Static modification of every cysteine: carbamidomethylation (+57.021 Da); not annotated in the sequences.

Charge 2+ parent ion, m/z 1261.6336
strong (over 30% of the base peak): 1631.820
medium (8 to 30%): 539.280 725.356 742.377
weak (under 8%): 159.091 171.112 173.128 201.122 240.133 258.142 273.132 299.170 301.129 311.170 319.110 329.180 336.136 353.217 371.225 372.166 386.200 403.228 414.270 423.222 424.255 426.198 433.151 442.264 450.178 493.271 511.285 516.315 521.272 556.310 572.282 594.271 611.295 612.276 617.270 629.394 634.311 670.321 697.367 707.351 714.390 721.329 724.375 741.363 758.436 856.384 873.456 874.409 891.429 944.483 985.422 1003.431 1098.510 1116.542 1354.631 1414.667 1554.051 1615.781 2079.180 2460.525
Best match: no peptide assigned
Neutral mass: 2521.253 Da

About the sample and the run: Species of origin: Homo sapiens. Sample conditions: strain: peripheral blood mononuclear cells; material: whole cell lysate; extract: affinity pull-down on immobilised UNC0965 (biotinylated UNC0638). Digestion enzyme: trypsin. Mass spectrometer: Q Exactive. Multiply charged fragments may be listed at their singly charged m/z, since the data were charge-deconvoluted.